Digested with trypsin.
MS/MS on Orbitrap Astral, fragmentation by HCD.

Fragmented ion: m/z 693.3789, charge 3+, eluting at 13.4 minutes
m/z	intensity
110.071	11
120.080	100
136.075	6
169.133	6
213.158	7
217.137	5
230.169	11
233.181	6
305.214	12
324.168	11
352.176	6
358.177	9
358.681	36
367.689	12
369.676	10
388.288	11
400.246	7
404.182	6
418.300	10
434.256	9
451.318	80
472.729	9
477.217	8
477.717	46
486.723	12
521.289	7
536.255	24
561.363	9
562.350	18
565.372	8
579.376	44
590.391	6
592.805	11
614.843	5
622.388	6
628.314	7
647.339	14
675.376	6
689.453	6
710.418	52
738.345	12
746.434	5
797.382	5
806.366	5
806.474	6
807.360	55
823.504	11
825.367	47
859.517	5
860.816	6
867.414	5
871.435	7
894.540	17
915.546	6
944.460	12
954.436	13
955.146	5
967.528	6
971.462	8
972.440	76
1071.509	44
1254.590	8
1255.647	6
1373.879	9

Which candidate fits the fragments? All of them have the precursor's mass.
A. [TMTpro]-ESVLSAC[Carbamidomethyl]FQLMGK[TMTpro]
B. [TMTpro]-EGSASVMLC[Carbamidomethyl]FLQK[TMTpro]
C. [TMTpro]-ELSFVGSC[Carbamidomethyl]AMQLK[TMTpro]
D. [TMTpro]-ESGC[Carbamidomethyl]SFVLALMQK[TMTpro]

Option D, [TMTpro]-ESGC[Carbamidomethyl]SFVLALMQK[TMTpro]. The counts of b and y ions that match are 3 for A, 3 for B, 5 for C and 11 for D.

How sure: high, 99%
Ion assignments: 120.080 -> immonium F, 451.318 -> y1, 972.440 -> b6, 807.360 -> b5-H2O, 710.418 -> y3, 825.367 -> b5, 1071.509 -> b7, 579.376 -> y2, 562.350 -> y2-NH3, 894.540 -> y5, 954.436 -> b6-H2O, 305.214 -> cleaved tag, 738.345 -> b4, 823.504 -> y4, 434.256 -> b1, 213.158 -> int(VL), 521.289 -> b2, 806.474 -> y4-NH3, 797.382 -> a5